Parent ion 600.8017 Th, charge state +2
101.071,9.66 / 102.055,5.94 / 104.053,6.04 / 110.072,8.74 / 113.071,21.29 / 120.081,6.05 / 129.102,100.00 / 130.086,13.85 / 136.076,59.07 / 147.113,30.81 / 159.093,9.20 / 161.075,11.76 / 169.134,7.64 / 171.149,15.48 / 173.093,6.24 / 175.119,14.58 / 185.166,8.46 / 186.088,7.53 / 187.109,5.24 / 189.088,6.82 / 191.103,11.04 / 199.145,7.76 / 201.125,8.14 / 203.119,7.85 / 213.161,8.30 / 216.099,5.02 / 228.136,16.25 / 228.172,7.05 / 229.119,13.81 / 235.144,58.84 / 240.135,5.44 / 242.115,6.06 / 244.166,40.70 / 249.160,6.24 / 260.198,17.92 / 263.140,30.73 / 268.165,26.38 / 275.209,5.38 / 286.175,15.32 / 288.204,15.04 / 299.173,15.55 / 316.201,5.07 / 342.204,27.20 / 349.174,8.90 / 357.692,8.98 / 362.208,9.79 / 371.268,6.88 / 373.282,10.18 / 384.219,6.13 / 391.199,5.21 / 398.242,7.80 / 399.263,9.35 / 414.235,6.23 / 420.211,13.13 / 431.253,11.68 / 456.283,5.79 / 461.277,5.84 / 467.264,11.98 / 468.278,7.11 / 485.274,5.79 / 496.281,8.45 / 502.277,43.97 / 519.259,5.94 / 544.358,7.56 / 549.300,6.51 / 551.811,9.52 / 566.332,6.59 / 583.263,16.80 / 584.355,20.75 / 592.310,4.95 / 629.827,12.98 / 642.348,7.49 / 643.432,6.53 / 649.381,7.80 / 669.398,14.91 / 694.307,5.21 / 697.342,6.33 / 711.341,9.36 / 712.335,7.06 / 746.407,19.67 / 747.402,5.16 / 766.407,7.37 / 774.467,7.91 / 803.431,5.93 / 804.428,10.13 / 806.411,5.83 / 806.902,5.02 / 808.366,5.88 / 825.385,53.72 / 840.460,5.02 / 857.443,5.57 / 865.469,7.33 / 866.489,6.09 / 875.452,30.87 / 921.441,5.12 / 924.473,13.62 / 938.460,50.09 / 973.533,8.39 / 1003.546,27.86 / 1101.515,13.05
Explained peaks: {"147.113": "y1+", "349.174": "y3+", "420.211": "y4+", "583.263": "y5+", "711.341": "y6+", "825.385": "y7+", "938.460": "y8+", "1101.515": "y9+", "263.140": "b2+", "129.102": "y1-H2O+", "130.086": "y1-NH3+", "694.307": "y6-NH3+", "921.441": "b8-H2O+", "235.144": "a2+", "391.199": "YLN internal", "519.259": "YLNQ internal", "101.071": "imm Q", "136.076": "imm Y"}
Proposed peptides: {"VYLNQYASDK": "very strong, 99%"}
Modified residues: none; Chemical formula: C54H81N13O18; Monoisotopic mass: 1199.5823 Da; Matched intensity: 36%; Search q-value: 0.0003; From protein: NYN domain-containing protein (MMP1050, Q6LYE1); Position in protein: 59-68; Organism: Methanococcus maripaludis; Order not shown by the fragments: S8-D9

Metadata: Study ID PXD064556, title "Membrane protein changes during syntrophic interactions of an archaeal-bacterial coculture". The study's record names Nitratidesulfovibrio vulgaris str. Hildenborough and Methanococcus maripaludis S2. Experimental condition: treatment: monoculture; material: whole cells; medium: CCMA medium, anaerobic, 37 °C; time: stationary phase. Protease used: trypsin. Data were collected with HCD fragmentation on Orbitrap Exploris 480.